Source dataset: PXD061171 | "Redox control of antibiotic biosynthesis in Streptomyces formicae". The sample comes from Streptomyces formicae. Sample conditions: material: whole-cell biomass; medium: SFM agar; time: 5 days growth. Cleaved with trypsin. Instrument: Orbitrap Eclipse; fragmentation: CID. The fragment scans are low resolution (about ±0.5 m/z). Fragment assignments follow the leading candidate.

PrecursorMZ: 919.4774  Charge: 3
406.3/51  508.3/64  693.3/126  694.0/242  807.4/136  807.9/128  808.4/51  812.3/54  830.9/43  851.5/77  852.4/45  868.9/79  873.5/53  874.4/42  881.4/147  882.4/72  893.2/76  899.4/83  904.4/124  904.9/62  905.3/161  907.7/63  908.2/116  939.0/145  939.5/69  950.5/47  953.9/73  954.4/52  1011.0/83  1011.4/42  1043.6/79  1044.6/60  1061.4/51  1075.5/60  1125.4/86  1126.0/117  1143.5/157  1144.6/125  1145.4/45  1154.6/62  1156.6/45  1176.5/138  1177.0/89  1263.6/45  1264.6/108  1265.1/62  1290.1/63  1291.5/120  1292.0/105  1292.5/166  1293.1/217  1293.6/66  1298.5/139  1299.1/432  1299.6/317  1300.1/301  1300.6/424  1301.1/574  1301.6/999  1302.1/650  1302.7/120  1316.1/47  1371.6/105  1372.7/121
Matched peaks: none made
First choice: no confident match
Observed mass: 2755.410 Da